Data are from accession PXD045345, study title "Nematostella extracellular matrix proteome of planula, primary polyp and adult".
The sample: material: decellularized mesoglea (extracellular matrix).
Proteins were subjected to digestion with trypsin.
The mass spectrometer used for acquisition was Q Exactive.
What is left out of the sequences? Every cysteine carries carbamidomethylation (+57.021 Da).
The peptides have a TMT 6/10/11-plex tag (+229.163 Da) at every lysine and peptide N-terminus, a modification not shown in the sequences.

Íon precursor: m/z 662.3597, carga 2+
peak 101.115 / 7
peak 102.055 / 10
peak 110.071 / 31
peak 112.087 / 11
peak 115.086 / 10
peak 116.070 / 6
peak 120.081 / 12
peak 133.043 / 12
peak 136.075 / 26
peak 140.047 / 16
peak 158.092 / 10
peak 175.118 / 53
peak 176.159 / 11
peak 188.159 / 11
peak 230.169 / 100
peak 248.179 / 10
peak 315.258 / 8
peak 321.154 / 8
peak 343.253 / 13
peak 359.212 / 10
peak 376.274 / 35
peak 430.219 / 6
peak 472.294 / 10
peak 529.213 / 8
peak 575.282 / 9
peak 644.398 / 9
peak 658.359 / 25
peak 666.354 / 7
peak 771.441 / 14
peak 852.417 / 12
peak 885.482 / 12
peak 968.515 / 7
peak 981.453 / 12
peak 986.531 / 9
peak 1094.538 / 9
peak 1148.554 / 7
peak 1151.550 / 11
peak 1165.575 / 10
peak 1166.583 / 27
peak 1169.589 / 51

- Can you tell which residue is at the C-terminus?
  R, that is, arginine.

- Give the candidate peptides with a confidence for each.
  LEGEINTYR - 99%

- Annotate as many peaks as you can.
  y1 175.118
y5 666.354
y7 852.417
y8 981.453
b1 343.253
b2 472.294
b4 658.359
b5 771.441
b6 885.482
b7 986.531
y1-NH3 158.092
y2-NH3 321.154
b7-H2O 968.515
a1 315.258
immonium E 102.055
immonium R-NH3 112.087
immonium Y 136.075
whole tag 230.169

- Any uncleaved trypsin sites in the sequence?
  None present.

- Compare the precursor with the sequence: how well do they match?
  We calculate m/z 662.3589, so the error is +1.2 ppm.

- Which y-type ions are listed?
  y1, y5, y7 and y8.